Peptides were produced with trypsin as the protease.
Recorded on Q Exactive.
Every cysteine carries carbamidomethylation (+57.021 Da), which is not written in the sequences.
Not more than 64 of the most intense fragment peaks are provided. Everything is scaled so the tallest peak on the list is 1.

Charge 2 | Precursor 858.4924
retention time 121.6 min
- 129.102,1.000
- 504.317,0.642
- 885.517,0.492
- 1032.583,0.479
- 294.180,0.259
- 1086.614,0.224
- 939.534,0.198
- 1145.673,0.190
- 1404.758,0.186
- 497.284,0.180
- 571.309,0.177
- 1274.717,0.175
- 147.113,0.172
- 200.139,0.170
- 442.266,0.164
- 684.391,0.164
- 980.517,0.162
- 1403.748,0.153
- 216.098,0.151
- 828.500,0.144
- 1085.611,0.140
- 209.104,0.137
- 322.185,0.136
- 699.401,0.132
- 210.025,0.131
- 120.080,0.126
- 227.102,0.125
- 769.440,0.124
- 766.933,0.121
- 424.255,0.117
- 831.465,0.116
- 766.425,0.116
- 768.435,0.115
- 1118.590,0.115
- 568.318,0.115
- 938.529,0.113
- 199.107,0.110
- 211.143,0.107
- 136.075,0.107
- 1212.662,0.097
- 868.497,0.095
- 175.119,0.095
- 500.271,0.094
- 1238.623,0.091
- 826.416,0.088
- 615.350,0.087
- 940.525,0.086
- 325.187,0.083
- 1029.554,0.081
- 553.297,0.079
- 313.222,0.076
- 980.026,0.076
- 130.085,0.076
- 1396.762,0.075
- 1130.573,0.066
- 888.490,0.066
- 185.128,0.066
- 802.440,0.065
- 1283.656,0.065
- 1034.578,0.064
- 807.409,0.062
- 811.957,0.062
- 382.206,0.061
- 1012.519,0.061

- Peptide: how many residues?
  The peptide is 15 residues long.

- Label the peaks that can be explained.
  immonium F: 120.080
y1-18: 129.102
y1-17: 130.085
y1: 147.113
b2: 185.128
internal AK: 200.139
internal PL: 211.143
y2: 294.180
b3: 313.222
internal PVQ: 325.187
internal GPVQ: 382.206
b4-18: 424.255
b4: 442.266
internal KEEI: 500.271
y4: 504.317
b5-18: 553.297
b5: 571.309
y5-17: 615.350
b6: 684.391
y13^2+: 766.425
y13^2+ M+1: 766.933
y7: 828.500
b7: 831.465
y8-17: 868.497
y8: 885.517
b8: 888.490
y9: 1032.583
y10: 1145.673
b11: 1212.662
y11: 1274.717
y12: 1403.748
y12 M+1: 1404.758

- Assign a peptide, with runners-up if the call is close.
  1. IAKEEIFGPVQPLFK	99%

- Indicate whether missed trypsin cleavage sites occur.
  The sequence shows 1: after K3.

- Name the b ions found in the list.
  b2, b3, b4, b5, b6, b7, b8 and b11.